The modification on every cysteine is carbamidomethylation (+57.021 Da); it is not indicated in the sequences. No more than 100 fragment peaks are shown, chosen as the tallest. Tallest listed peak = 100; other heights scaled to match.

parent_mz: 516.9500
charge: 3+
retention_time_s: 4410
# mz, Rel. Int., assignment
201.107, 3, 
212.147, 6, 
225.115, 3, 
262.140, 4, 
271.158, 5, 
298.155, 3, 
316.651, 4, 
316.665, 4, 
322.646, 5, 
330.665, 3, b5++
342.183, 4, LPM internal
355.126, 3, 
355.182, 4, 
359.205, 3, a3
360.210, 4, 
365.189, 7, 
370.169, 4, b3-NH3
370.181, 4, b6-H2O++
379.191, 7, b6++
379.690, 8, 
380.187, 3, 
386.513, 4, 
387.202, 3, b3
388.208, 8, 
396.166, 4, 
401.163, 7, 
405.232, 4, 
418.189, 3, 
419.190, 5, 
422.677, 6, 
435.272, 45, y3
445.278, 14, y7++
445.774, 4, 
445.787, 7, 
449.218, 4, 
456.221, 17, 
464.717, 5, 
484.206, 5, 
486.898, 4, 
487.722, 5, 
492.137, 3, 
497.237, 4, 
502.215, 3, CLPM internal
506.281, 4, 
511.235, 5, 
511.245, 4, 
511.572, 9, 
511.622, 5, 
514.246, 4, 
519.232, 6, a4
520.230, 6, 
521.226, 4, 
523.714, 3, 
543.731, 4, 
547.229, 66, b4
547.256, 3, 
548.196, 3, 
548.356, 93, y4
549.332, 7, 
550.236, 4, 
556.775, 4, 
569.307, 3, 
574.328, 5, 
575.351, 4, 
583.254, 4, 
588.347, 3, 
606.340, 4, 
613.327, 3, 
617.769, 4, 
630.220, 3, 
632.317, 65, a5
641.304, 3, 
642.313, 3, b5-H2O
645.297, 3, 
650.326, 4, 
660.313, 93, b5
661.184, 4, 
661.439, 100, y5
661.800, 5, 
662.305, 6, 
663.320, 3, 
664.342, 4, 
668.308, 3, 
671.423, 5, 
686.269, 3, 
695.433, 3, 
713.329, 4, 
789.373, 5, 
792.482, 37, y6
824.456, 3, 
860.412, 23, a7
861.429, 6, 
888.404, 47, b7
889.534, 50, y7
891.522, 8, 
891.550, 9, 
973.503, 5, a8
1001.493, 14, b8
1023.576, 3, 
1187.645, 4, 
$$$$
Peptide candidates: {"TRECLPMIIFLR": "99%"}
Modified residues: only the fixed ones
Calculated monoisotopic mass: 1547.8316 Da
Precursor mass error: -2.2 ppm
Intensity explained: 66%
Bond coverage: 7 of 11
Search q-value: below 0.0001
Neutral mass: 1547.828 Da

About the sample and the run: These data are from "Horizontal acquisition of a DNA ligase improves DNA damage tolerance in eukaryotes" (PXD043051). The specimen is from Adineta vaga. The digest was prepared with trypsin. The peptides were measured on timsTOF Pro.